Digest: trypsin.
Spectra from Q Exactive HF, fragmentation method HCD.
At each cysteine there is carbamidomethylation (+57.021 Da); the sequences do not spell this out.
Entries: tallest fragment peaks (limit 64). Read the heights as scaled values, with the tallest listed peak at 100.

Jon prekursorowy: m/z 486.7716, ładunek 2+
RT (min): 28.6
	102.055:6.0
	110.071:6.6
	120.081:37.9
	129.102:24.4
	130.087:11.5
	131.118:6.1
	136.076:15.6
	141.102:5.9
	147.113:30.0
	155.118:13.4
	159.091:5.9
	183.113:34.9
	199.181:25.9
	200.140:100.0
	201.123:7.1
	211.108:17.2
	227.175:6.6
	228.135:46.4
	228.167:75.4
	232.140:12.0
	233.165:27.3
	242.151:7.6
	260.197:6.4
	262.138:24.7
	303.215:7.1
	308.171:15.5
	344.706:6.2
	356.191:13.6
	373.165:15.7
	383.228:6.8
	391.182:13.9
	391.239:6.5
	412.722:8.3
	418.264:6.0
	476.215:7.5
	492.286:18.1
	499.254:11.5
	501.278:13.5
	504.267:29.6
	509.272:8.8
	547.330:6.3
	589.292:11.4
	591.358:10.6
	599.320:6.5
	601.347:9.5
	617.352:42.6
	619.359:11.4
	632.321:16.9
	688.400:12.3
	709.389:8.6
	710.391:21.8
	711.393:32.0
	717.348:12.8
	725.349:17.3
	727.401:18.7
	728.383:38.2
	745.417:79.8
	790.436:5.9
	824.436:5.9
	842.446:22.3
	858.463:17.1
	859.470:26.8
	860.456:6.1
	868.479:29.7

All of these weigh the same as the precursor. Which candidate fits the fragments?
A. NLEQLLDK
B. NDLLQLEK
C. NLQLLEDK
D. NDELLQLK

C, peptide NLQLLEDK. Matched b and y ions by option: 5 for A, 1 for B, 9 for C and 2 for D.

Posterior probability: 99%
Matched peaks: {"immonium E": 102.055, "y1-H2O": 129.102, "y1-NH3": 130.087, "y1": 147.113, "internal LL-CO": 199.181, "a2": 200.140, "b2-NH3": 211.108, "internal LL": 227.175, "b2": 228.135, "internal LQ": 242.151, "y2": 262.138, "b3": 356.191, "y3-H2O": 373.165, "y3": 391.182, "y4": 504.267, "y5": 617.352, "b6": 711.393, "y6-H2O": 727.401, "y6-NH3": 728.383, "y6": 745.417}
Likely interfering peptide: GIHPTIISESFQK, 3+, precursor 486.27. Ions: b3 308.171, y4 509.272, b6 619.359, y6 725.349